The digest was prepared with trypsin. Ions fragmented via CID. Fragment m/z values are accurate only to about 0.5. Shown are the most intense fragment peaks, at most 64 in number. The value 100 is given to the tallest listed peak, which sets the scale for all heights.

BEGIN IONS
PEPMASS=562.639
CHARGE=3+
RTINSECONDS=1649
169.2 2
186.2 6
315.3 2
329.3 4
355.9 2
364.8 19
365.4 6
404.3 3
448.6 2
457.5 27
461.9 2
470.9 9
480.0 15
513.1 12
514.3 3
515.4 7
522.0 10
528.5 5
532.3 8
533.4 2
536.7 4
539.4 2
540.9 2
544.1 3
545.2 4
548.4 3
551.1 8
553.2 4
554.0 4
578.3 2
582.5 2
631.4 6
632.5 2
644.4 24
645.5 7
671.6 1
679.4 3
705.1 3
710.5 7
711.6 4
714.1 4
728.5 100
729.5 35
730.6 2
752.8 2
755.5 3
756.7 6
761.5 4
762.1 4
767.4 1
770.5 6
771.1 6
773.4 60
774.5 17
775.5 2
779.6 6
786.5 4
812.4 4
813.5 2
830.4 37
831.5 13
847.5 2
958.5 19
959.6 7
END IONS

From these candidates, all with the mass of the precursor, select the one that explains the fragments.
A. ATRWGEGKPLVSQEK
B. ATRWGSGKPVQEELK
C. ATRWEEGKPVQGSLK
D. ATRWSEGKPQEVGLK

Final answer: C, ATRWEEGKPVQGSLK. b and y ions matched to peaks: 6 for A, 7 for B, 18 for C and 6 for D.

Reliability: high
Marked peaks: y7++ at 364.8 | y4 at 404.3 | y9++ at 457.5 | b8-H2O++ at 470.9 | b8++ at 480.0 | y10++ at 522.0 | b9++ at 528.5 | y5 at 532.3 | y5 M+1 at 533.4 | y6 at 631.4 | y6 M+1 at 632.5 | b5 at 644.4 | b5 M+1 at 645.5 | y12++ at 679.4 | b13++ at 714.1 | y7 at 728.5 | y7 M+1 at 729.5 | b14++ at 770.5 | b6 at 773.4 | b6 M+1 at 774.5 | b7-H2O at 812.4 | b7-H2O M+1 at 813.5 | b7 at 830.4 | b7 M+1 at 831.5 | b8 at 958.5 | b8 M+1 at 959.6